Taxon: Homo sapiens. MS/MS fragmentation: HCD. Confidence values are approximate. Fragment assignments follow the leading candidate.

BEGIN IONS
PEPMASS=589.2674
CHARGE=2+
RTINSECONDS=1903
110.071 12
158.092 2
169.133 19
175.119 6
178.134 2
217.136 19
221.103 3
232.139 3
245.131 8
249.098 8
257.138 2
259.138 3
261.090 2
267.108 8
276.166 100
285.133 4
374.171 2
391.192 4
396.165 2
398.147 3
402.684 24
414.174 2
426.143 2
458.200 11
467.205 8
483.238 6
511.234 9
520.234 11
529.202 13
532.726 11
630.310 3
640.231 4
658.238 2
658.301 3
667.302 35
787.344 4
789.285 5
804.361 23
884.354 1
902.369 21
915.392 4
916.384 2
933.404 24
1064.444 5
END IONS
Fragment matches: immonium H 110.071, y(1)-NH3 158.092, y(1) 175.119, a(2) 217.136, b(2) 245.131, int EH-H2O 249.098, int HF-CO 257.138, y(2)-NH3 259.138, int ME 261.090, int EH 267.108, y(2) 276.166, int HF 285.133, b(3) 374.171, y(3) 391.192, int EHF-H2O 396.165, int MEH 398.147, y(6)²⁺ 402.684, int EHF 414.174, y(7)-H2O²⁺ 458.200, y(7)²⁺ 467.205, a(4) 483.238, b(4) 511.234, y(4) 520.234, int HFED 529.202, y(8)²⁺ 532.726, a(5) 630.310, b(5) 658.301, y(5) 667.302, b(6) 787.344, y(6) 804.361, b(7)-H2O 884.354, b(7) 902.369, y(7)-H2O 915.392, y(7)-NH3 916.384, y(7) 933.404, y(8) 1064.444
Top hit: LMEHFEDTR, secure, 99%
Molecular formula: C50H76N14O17S
Calculated mass: 1176.5234 Da
Share of listed intensity explained: 91%
Bonds covered: 8 of 8
From protein: HAUS augmin-like complex subunit 7 (HAUS7, Q99871)